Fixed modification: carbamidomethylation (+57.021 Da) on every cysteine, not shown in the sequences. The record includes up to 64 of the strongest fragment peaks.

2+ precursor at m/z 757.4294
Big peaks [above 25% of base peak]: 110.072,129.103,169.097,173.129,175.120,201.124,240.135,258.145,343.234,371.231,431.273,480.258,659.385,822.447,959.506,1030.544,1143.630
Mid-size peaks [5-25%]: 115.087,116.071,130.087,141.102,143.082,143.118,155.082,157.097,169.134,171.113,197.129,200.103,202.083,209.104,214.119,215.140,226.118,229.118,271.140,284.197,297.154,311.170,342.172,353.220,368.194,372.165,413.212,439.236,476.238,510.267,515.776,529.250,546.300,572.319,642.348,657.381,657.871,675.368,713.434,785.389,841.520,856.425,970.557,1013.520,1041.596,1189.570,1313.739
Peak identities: 175.120 y1 +R | 431.273 y3 +QK | 546.300 y4 +D | 659.385 y5 +L | 822.447 y6 +Y | 959.506 y7 +H | 480.258 y7²⁺ | 1030.544 y8 +A | 515.776 y8²⁺ | 1143.630 y9 +I | 572.319 y9²⁺ | 1313.739 y11 +GL | 201.124 b2 +SI | 258.145 b3 +G | 371.231 b4 +L | 1013.520 y8-NH3 | 240.135 b3-H2O | 353.220 b4-H2O | 173.129 a2 | 343.234 a4 | 143.118 internal IG-CO | 171.113 internal IG | 209.104 internal AH | 229.118 internal LD | 284.197 internal IGL | 372.165 internal AHY | 110.072 Imm-H
Likeliest peptide: SIGLIAHYLDQKR - 99%
Mods: none | Molecular formula: C68H112N20O19 | Error: +2.0 ppm | Intensity explained: 68% | Bonds covered: 10 of 12 | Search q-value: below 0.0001 | Source protein: Probable ATP-citrate synthase subunit 1 (B14D6.310, Q8X097) | Position in protein: 622-634 | Protein's organism: Neurospora crassa

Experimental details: Species: Neurospora crassa. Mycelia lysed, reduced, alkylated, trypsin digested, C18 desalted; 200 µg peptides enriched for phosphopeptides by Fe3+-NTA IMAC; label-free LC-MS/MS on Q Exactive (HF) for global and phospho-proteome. Sample details: strain: FGSC 2489; genotype: wild type; medium: Vogel's salts, pre-grown on 2% sucrose; treatment: D-galacturonic acid + L-rhamnose; dose: 1 mM each; time: 2 minute. Enzymatic digestion was performed using trypsin.